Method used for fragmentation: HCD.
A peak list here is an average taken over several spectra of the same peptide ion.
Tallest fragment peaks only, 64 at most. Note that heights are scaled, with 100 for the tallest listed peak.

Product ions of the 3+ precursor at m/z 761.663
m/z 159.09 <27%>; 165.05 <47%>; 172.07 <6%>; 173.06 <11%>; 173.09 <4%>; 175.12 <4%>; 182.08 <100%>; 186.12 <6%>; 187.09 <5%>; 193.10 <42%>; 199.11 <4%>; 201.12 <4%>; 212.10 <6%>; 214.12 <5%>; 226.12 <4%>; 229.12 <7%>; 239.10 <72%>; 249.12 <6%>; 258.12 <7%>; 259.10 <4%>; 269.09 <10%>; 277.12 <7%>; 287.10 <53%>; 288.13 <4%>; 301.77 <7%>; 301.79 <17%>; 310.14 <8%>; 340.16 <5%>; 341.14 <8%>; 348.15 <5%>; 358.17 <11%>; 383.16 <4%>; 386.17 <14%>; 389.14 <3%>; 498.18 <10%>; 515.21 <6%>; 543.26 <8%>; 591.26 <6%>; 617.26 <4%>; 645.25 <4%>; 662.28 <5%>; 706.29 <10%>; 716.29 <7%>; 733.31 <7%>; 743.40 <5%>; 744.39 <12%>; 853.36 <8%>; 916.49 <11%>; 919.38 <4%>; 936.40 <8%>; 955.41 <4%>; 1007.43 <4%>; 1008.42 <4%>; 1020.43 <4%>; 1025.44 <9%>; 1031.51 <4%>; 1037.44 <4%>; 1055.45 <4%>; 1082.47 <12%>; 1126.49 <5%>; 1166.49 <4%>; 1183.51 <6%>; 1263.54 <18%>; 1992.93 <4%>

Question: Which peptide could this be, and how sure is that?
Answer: DGNVEFAWTPNQNHDFTAGY (almost certain, 99%)

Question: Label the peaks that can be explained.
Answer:
m/z 159.09: imm. W
m/z 172.07: GN internal
m/z 173.06: b2
m/z 173.09: TA internal
m/z 182.08: y1
m/z 186.12: NV-CO internal
m/z 199.11: TP internal
m/z 201.12: VE-CO internal
m/z 212.10: PN internal
m/z 214.12: NV internal
m/z 229.12: VE internal
m/z 239.10: y2
m/z 249.12: FT internal
m/z 258.12: AW internal
m/z 259.10: a3
m/z 269.09: b3-H2O
m/z 277.12: EF internal
m/z 287.10: b3
m/z 288.13: WT internal
m/z 310.14: y3
m/z 340.16: PNQ internal
m/z 348.15: EFA internal
m/z 358.17: a4
m/z 386.17: b4
m/z 498.18: b5-NH3
m/z 515.21: b5
m/z 591.26: PNQNH internal
m/z 645.25: b6-NH3
m/z 662.28: b6
m/z 706.29: PNQNHD internal
m/z 716.29: b7-NH3
m/z 733.31: b7
m/z 1020.43: b9
m/z 1166.49: y10
m/z 1263.54: y11

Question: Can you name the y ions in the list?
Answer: y1, y2, y3, y10 and y11.

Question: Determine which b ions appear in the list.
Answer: b2, b3, b4, b5, b6, b7 and b9.

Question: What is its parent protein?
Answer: Colicin I receptor (cirA, P17315), residues 236 to 255.